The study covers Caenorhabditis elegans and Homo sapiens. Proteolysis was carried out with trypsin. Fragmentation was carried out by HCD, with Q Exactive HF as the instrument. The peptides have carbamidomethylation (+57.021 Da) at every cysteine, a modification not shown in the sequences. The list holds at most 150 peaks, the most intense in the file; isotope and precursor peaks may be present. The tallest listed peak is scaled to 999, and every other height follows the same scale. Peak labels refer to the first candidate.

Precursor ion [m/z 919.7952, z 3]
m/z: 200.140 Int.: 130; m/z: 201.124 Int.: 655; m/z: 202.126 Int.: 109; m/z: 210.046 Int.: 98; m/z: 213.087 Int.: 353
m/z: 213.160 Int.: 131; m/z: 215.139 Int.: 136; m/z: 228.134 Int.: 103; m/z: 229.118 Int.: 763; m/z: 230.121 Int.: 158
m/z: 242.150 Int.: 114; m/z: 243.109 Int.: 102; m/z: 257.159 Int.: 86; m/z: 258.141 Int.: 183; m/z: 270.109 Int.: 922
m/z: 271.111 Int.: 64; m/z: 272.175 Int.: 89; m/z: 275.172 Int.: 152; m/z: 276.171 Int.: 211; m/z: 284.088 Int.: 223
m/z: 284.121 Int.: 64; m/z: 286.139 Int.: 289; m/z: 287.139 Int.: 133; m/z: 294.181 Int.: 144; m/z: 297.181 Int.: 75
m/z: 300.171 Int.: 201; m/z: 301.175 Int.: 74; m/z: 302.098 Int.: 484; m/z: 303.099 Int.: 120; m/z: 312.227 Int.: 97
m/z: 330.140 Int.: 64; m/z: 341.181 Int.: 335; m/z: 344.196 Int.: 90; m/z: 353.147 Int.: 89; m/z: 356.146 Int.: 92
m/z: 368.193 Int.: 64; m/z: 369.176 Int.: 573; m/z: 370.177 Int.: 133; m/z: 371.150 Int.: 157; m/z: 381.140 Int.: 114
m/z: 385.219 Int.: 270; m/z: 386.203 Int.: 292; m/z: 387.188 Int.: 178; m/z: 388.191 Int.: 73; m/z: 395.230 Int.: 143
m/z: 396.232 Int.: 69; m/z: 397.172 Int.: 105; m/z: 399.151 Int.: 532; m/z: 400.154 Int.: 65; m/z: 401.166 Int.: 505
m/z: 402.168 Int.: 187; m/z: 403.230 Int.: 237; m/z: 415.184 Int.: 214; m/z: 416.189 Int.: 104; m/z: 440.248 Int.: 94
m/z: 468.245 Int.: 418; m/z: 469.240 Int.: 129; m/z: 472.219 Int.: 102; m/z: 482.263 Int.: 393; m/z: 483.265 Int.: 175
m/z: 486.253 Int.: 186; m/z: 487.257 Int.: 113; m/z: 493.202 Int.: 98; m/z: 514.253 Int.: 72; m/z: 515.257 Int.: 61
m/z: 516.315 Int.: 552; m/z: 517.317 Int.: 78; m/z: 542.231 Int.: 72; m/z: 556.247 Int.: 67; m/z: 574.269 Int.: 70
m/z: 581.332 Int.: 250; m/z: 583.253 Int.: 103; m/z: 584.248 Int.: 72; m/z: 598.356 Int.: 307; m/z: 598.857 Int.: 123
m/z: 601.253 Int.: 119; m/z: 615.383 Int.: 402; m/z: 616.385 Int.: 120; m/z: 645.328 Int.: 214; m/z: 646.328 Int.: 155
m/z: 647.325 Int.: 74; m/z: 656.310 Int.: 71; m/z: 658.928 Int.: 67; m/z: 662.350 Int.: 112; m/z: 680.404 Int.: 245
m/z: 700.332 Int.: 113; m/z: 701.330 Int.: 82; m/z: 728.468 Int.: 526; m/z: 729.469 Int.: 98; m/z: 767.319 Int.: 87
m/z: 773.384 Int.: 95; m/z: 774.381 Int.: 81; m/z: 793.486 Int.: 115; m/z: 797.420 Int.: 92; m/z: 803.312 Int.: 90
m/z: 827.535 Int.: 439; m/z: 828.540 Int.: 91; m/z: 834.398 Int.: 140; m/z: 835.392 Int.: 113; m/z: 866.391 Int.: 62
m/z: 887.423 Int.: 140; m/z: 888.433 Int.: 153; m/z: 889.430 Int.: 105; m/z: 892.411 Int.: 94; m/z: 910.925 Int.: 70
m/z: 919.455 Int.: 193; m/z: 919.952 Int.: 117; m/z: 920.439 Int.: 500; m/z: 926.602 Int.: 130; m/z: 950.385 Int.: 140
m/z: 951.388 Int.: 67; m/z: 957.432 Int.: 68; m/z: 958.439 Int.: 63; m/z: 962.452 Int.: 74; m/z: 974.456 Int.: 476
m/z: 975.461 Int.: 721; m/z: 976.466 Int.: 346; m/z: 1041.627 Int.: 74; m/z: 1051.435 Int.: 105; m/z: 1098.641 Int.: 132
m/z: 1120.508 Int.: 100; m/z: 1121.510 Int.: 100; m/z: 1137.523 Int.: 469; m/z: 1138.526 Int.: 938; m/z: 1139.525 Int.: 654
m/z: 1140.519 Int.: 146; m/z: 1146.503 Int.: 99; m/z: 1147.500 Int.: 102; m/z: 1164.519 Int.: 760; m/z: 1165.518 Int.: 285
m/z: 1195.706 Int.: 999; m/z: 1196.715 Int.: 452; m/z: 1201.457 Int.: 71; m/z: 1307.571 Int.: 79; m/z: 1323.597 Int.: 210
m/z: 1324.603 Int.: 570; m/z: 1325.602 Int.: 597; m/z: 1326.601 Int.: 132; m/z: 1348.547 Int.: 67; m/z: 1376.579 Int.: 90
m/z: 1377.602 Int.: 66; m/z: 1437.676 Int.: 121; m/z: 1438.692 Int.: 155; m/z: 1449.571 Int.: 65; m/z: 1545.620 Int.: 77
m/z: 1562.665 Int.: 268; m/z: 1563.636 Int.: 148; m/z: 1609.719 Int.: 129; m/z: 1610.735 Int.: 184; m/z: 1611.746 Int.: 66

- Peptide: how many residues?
  Its length is 26 residues.

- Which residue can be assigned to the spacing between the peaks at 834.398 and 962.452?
  The distance between the peaks is 128.054, which fits the residue mass of glutamine (Q), 128.059.

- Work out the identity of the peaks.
  m/z 275.17: y_2 +QK
m/z 403.23: y_3 +Q
m/z 516.32: y_4 +I
m/z 615.38: y_5 +V
m/z 728.47: y_6 +I
m/z 827.54: y_7 +V
m/z 926.60: y_8 +V
m/z 1041.63: y_9 +D
m/z 1098.64: y_10 +G
m/z 1195.71: y_11 +P
m/z 598.36: y_11^2
m/z 797.42: y_15^2
m/z 215.14: b_2 +IT
m/z 662.35: b_6
m/z 834.40: b_8 +GD
m/z 962.45: b_9 +Q
m/z 1164.52: b_11 +SD
m/z 1376.58: b_13 +PD
m/z 1562.67: b_15 +GE
m/z 257.16: y_2-H2O
m/z 258.14: y_2-NH3
m/z 385.22: y_3-H2O
m/z 386.20: y_3-NH3
m/z 344.20: b_3-H2O
m/z 645.33: b_6-NH3
m/z 1146.50: b_11-H2O
m/z 1147.50: b_11-NH3
m/z 1545.62: b_15-NH3
m/z 270.11: PDG internal
m/z 284.09: DGE-H2O internal
m/z 302.10: DGE internal
m/z 312.23: VVI internal
m/z 369.18: PGDV internal
m/z 399.15: PDGE internal
m/z 468.25: PGDVV internal
m/z 581.33: PGDVVI internal
m/z 271.11: PDG internal 13C
m/z 303.10: DGE internal 13C
m/z 370.18: PGDV internal 13C
m/z 400.15: PDGE internal 13C
m/z 517.32: y_4 13C
m/z 598.86: y_11^2 13C
m/z 616.39: y_5 13C
m/z 646.33: b_6-NH3 13C
m/z 647.33: b_6-NH3 13C2
m/z 729.47: y_6 13C
m/z 828.54: y_7 13C
m/z 1165.52: b_11 13C
m/z 1196.72: y_11 13C

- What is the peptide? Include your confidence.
    ITFKGDGDQSDPDGEPGDVVIVIQQK, 99%
Likely co-fragmented peptide: VEGDLWYSNQYSTFK/2 at m/z 918.93, with b_2 229.12, b_3 286.14, y_2 294.18, y_3 395.23, b_4 401.17, y_4 482.26, b_5 514.25, b_6 700.33, y_6 773.38, y_7 887.42, y_8 974.46, y_9 1137.52, y_10 1323.60